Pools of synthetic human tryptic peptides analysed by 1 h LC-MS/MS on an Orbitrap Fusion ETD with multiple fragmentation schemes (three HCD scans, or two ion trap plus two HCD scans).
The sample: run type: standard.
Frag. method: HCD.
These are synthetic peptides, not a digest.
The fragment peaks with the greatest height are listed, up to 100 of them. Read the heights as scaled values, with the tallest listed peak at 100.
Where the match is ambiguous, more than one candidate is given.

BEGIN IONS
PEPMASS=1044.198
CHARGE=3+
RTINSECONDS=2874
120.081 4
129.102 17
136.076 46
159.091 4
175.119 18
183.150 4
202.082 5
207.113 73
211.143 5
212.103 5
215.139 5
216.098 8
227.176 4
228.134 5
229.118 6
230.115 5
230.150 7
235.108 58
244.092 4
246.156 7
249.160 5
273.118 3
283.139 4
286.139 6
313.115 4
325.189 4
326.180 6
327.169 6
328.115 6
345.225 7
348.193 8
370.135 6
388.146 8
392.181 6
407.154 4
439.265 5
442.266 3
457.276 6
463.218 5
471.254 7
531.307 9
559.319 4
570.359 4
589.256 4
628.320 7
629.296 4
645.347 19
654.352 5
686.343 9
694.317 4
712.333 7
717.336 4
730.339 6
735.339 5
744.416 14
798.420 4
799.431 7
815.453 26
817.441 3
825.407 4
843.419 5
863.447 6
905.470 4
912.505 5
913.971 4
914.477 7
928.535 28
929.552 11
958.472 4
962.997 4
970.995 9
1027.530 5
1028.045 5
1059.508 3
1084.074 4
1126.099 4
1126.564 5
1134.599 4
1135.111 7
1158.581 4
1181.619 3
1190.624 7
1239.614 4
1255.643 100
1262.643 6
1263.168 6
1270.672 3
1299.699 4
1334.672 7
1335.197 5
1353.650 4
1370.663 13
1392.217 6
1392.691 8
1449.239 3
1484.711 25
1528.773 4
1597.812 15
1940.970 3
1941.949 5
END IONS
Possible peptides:
* AYLDGSGAQTLINTKINDPDDIAVNWVAR 99%
Chemical formula: C137H216N38O46
Explained intensity: 74%
Bonds covered: 24 of 28
Measured neutral mass: 3129.572 Da
Residues whose order the peaks leave open: A1-Y2, G5-S6, G7-A8
Matched peaks: 136.076: Y immonium; 159.091: W immonium; 175.119: y1; 202.082: internal GSG; 207.113: a2; 212.103: internal QT-H2O; 215.139: internal TL; 216.098: internal NT; 227.176: internal LI; 228.134: internal IN; 229.118: internal LD; 230.115: internal QT; 230.150: internal TK; 235.108: b2; 246.156: y2; 273.118: internal GSGA; 286.139: internal LDG; 328.115: internal DPD; 345.225: y3; 348.193: b3; 392.181: internal YLD; 442.266: internal TLIN; 457.276: internal INTK; 463.218: b4; 471.254: internal KIND; 531.307: y4; 589.256: b6-H2O; 628.320: y11(2+); 645.347: y5; 735.339: b8; 744.416: y6; 798.420: y7-NH3; 815.453: y7; 863.447: y15(2+); 905.470: y16-NH3(2+); 913.971: y16(2+); 914.477: y16(2+) M+1; 928.535: y8; 970.995: y17(2+); 1027.530: y18(2+); 1059.508: b11-H2O; 1084.074: y19(2+); 1126.099: y20-NH3(2+); 1134.599: y20(2+); 1158.581: y10; 1190.624: b12; 1255.643: y11; 1262.643: y23(2+); 1334.672: y25(2+); 1353.650: y12-NH3; 1370.663: y12; 1392.217: y26(2+); 1484.711: y13; 1597.812: y14; 1940.970: y17